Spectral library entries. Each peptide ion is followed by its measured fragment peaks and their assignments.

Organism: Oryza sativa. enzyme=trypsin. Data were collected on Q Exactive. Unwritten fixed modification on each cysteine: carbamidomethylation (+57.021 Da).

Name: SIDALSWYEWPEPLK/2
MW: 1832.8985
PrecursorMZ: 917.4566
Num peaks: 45
113.060 95
129.092 61
129.103 49 y1-H2O
130.066 51
130.086 48 y1-NH3
131.070 397
147.101 919
147.112 177 y1
149.080 238
159.091 94 W immonium
173.128 997 a2
183.149 67 int PL-CO
185.116 49
187.071 76 int DA
201.123 421 b2
203.127 195
205.106 45
211.143 73 int PL
221.140 50
227.139 45
229.155 63
245.804 45
286.098 45
300.154 199 int IDA
316.150 779 b3
357.249 999 y3
359.191 164 a4
369.177 322 b4-H2O
387.185 492 b4
431.139 43
437.239 76 int PEPL
456.206 54
472.274 63
486.285 48 y4
566.230 52
583.344 715 y5
677.530 46
769.426 341 y6
803.679 54
898.463 181 y7
1061.527 383 y8
1247.606 394 y9
1334.633 580 y10
1447.710 89 y11
1633.791 58 y13
Est. probability: 0.99